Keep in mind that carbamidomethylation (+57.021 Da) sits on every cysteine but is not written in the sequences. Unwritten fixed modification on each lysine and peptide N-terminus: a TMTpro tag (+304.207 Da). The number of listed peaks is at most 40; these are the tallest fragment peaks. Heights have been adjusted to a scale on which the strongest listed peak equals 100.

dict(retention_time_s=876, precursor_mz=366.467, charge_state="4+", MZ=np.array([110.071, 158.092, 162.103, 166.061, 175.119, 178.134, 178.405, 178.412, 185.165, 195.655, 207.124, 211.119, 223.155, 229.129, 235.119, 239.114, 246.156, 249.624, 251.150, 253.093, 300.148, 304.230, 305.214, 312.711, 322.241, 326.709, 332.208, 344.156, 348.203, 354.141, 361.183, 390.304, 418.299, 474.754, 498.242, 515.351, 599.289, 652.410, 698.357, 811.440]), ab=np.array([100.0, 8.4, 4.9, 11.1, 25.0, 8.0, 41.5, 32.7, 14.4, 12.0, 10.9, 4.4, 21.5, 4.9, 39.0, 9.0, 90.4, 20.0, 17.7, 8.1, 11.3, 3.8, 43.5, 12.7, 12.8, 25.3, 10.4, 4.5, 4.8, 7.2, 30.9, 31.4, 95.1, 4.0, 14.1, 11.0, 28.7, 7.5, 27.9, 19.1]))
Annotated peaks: 110.07 = immonium H; 158.09 = y1-NH3; 175.12 = y1; 207.12 = int. PH-CO; 211.12 = int. TH-CO; 223.16 = int. HL-CO; 229.13 = y2-NH3; 235.12 = int. PH; 239.11 = int. TH; 246.16 = y2; 249.62 = y4^2+; 251.15 = int. HL; 253.09 = int. HD; 300.15 = y5^2+; 305.21 = tag ion; 326.71 = b3^2+; 344.16 = y3-NH3; 348.20 = int. PHL; 354.14 = int. THD; 361.18 = y3; 390.30 = a1; 418.30 = b1; 474.75 = y8^2+; 498.24 = y4; 515.35 = b2; 599.29 = y5; 652.41 = b3; 698.36 = y6; 811.44 = y7
Putative peptide: IPHLVTHDAR (confidence 99%)
Modified residues: only the fixed ones
Calculated monoisotopic mass: 1461.8377 Da
Intensity explained: 82%
Bonds covered: 9 of 9
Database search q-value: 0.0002
Cleavage: one end was not made by the enzyme
Order not shown by the fragments: none

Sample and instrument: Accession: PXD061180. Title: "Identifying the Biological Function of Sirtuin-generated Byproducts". Sample: Homo sapiens. Protein digestion was performed with trypsin. Which instrument and fragmentation? Orbitrap Fusion Lumos and HCD.